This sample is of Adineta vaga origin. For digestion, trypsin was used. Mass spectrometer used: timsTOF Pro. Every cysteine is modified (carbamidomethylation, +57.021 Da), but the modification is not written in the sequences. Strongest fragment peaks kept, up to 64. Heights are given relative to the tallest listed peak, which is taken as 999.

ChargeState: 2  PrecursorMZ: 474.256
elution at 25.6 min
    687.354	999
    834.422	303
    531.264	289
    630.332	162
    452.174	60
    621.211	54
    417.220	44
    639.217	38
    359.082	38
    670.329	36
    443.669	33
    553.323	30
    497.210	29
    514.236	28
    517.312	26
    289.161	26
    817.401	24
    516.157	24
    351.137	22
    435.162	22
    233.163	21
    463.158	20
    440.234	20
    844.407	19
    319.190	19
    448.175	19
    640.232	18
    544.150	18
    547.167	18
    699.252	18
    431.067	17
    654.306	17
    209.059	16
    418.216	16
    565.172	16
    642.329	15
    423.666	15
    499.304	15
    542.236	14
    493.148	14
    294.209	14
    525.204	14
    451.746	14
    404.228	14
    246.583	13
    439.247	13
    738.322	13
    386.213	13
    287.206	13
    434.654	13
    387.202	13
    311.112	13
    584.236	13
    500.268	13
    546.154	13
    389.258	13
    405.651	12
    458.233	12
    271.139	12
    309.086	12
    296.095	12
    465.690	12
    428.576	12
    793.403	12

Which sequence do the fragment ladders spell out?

A precursor at m/z 474.256 with charge 2+ means a neutral mass of 946.497 Da.

The y series goes from the C-terminus, and its starting value is water plus a proton (19.018):
y2 289.161: +270.143 = a gap that could be N + R
y3 417.220: +128.059 = Q
y4 531.264: +114.044 = N
y5 630.332: +99.068 = V
y6 687.354: +57.022 = G
y7 834.422: +147.068 = F
Intact peptide (MH+) less the final y ion: 113.08 = L/I

Putting the steps together: LFGVNQ(270.143 Da). This is not a full sequence. Each L may be isoleucine.

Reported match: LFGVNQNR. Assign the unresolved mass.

- NR: calculated 270.144, observed 270.143
The peptide's calculated mass is 946.498 Da.

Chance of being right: 0.99
Labelled peaks: 233.16 = a2, 271.14 = internal GVN, 289.16 = y2, 417.22 = y3, 514.24 = y4-17, 531.26 = y4, 630.33 = y5, 642.33 = b6-17, 670.33 = y6-17, 687.35 = y6, 817.40 = y7-17, 834.42 = y7